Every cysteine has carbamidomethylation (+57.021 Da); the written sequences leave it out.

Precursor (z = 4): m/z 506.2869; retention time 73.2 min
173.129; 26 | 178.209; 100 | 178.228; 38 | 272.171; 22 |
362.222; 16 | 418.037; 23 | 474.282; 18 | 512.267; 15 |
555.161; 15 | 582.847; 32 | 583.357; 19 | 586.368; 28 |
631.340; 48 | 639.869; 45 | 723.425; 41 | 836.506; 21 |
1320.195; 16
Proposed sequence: K(gg)WTTLNSLQLHGLQLR - highly likely
Mods: a diglycine remnant of ubiquitin on K1
Elemental formula: C90H148N28O25
Theoretical neutral mass: 2021.1170 Da
Error: +0.7 ppm
Backbone bonds with an ion: 5 of 15
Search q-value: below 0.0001
Species: Homo sapiens
Measured neutral mass: 2021.118 Da
Stretches of unproven order: K1-L5, S7-Q9, G12-R16
Peak identities:
586.368,y5+
723.425,y6+
362.222,y6++
836.506,y7+
582.847,y10++
639.869,y11++
512.267,b3-H2O+

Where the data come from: The sample under study is from Homo sapiens. Conditions of this sample: strain: HEK293T; material: cells; genotype: mysterin wild type overexpression; extract: K-ε-GG ubiquitin remnant peptide enrichment. The sample was digested using trypsin. These are HCD spectra acquired on Orbitrap Fusion Lumos.